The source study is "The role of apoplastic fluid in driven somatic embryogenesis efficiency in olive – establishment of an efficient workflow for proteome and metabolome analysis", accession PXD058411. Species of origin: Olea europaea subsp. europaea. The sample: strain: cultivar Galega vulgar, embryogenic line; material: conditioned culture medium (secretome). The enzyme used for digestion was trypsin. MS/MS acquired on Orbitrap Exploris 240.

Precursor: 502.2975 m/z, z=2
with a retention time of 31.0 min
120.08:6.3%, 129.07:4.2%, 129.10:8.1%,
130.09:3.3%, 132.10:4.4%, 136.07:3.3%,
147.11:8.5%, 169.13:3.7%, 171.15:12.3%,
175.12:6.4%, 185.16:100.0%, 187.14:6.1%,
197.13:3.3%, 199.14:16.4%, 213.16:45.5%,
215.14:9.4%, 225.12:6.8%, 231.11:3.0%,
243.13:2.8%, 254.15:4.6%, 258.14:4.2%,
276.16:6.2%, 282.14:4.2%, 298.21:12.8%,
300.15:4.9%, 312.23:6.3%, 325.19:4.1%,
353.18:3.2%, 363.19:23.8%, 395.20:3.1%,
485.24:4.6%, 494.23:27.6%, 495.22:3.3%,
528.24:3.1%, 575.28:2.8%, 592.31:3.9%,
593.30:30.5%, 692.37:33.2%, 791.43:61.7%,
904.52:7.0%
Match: VIVVVMSEK (confidence 99%)
Mods: none | Precursor error: +2.1 ppm | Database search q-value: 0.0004 | From protein: Early nodulin 1 (OLEA9_A004004, A0A8S0RAZ3) | Residues: 123-131
Assigned peaks: 147.11 -> y1, 276.16 -> y2, 363.19 -> y3, 494.23 -> y4, 593.30 -> y5, 692.37 -> y6, 791.43 -> y7, 904.52 -> y8, 213.16 -> b2, 312.23 -> b3, 129.10 -> y1-H2O, 130.09 -> y1-NH3, 258.14 -> y2-H2O, 185.16 -> a2, 171.15 -> VV-CO internal, 199.14 -> VV internal, 298.21 -> VVV internal